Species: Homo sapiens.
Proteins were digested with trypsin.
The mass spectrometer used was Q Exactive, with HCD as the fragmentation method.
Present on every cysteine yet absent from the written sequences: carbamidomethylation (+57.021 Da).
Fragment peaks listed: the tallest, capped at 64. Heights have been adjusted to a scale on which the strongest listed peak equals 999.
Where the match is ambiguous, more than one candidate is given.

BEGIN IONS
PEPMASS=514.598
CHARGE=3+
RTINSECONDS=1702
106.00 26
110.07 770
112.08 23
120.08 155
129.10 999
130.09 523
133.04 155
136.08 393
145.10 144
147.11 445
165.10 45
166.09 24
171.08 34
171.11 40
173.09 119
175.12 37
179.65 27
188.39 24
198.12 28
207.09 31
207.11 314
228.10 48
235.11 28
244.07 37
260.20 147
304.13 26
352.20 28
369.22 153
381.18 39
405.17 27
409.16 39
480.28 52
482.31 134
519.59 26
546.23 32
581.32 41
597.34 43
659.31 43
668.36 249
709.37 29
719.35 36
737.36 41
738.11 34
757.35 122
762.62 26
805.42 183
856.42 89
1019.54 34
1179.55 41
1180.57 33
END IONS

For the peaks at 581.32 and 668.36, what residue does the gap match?
With a residue mass of 87.03, serine (S) matches the gap of 87.04.

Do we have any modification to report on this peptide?
Negative.

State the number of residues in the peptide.
Length: 13 residues.

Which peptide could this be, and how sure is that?
KSFCTIHSTGYLK, very high, 99%

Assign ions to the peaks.
110.07: H immonium, 120.08: F immonium, 129.10: y1-H2O, 130.09: y1-NH3, 133.04: C(cam) immonium, 136.08: Y immonium, 147.11: y1, 198.12: b2-H2O, 207.11: internal SF-CO, 235.11: internal SF, 260.20: y2, 304.13: b5-NH3++, 352.20: internal TIH, 480.28: y4, 581.32: y5, 668.36: y6, 709.37: a6, 719.35: b6-H2O, 737.36: b6, 805.42: y7, 856.42: b7-H2O, 1019.54: y9

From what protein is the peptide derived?
Basic helix-loop-helix ARNT-like protein 1 (BMAL1, O00327), residues 277 to 289.